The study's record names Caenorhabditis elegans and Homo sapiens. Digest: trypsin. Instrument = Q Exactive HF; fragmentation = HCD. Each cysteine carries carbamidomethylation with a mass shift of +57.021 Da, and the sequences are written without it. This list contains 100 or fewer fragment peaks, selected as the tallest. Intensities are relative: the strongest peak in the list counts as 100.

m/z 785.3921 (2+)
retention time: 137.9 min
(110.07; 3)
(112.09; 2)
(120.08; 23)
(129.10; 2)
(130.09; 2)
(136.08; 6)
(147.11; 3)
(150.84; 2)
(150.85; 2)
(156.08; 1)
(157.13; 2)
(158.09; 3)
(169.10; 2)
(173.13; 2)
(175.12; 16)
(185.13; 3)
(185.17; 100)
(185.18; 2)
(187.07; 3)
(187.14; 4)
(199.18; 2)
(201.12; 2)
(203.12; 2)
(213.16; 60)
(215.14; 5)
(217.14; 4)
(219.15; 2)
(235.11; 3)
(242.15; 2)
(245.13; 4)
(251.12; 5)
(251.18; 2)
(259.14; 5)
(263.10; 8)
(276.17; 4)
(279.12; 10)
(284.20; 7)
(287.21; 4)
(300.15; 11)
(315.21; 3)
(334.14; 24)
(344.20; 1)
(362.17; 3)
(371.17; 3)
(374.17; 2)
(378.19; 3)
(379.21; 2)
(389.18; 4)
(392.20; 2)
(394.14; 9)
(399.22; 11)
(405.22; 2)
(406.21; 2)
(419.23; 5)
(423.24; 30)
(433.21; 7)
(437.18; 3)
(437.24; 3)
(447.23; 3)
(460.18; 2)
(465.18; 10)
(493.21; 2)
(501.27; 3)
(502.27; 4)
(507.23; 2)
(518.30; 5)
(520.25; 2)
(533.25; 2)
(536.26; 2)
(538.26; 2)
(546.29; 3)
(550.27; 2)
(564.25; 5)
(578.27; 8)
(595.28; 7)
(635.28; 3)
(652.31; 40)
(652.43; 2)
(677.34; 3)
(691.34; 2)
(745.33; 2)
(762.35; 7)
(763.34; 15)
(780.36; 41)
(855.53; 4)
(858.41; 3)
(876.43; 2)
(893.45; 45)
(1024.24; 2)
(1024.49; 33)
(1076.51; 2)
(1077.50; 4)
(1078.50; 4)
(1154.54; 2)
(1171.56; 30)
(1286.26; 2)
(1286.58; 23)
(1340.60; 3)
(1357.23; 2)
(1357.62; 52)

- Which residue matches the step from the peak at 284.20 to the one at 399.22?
  The gap amounts to 115.02; the matching residue is aspartate (D) at residue mass 115.03.

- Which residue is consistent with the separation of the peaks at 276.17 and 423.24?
  The peaks are 147.07 apart, matching phenylalanine (F) with residue mass 147.07.

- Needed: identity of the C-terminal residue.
  Arginine, symbol R.

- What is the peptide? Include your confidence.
  VIADFMIQGGDFTR
Certainty: 99%

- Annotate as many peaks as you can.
  185.17: a2, 213.16: b2, 1357.62: y12, 893.45: y8, 780.36: y7, 652.31: y6, 1024.49: y9, 1171.56: y10, 423.24: y3, 334.14: internal-ADF, 120.08: immonium F, 1286.58: y11, 175.12: y1, 763.34: y7-NH3, 300.15: internal-IAD, 399.22: b4, 279.12: internal-FM, 465.18: internal-ADFM, 394.14: internal-DFM, 263.10: internal-DF, 595.28: y5, 284.20: b3, 762.35: y7-H2O, 518.30: a5, 259.14: y2-NH3, 251.12: internal-FM-CO, 276.17: y2, 245.13: internal-MI, 217.14: internal-MI-CO, 235.11: internal-DF-CO, 447.23: y8²⁺, 546.29: b5, 677.34: b6, 185.13: internal-IA, 635.28: y6-NH3, 187.07: internal-AD, 158.09: y1-NH3, 1340.60: y12-NH3, 538.26: y4, 242.15: internal-IQ, 507.23: internal-DFMI, 112.09: immonium R-NH3, 157.13: internal-IA-CO, 520.25: y4-H2O, 1154.54: y10-NH3, 876.43: y8-NH3, 406.21: y3-NH3, 392.20: internal-FMI